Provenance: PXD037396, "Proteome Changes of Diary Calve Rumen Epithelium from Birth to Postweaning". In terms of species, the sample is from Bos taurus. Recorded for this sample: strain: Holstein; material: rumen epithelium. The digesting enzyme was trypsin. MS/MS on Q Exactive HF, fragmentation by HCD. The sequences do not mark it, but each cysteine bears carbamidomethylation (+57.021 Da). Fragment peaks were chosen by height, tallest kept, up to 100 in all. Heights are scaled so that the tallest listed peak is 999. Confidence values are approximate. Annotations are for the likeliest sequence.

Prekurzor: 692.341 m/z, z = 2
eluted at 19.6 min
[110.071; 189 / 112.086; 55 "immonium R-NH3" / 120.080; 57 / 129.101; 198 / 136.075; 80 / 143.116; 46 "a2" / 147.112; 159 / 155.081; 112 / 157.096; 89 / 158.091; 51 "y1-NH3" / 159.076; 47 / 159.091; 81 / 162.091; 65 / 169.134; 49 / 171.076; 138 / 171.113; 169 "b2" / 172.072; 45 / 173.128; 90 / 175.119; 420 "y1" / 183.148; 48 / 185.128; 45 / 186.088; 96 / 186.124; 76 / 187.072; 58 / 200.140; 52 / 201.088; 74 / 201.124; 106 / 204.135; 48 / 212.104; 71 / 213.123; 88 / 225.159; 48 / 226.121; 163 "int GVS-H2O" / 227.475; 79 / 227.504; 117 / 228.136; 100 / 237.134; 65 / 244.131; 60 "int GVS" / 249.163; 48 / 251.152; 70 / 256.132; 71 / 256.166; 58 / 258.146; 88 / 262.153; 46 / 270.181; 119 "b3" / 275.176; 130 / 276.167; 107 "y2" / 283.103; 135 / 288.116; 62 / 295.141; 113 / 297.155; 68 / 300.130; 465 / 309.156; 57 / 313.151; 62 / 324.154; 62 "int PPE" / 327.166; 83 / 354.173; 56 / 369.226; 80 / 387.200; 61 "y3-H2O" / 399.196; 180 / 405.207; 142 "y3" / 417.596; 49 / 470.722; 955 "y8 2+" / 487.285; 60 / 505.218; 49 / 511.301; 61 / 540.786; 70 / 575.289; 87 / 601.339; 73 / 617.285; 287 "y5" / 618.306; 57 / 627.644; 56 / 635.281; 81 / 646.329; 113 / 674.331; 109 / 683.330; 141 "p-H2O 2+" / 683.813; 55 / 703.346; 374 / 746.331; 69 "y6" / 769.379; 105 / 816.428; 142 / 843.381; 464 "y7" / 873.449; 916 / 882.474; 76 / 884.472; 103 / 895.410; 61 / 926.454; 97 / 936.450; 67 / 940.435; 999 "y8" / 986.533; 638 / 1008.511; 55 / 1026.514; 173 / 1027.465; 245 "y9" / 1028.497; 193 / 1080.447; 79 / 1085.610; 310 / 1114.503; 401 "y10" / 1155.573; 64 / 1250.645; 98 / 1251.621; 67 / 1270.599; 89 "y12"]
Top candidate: IGVSSPPEPDETR (very strong, 99%)
Mods: none; Explained intensity: 36%; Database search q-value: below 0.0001; Source protein: Transforming acidic coiled-coil containing protein 2 (TACC2, A0A3Q1N9Q2); Protein's organism: Bos taurus; Precursor neutral mass: 1382.667 Da; Order not shown by the fragments: P9-D10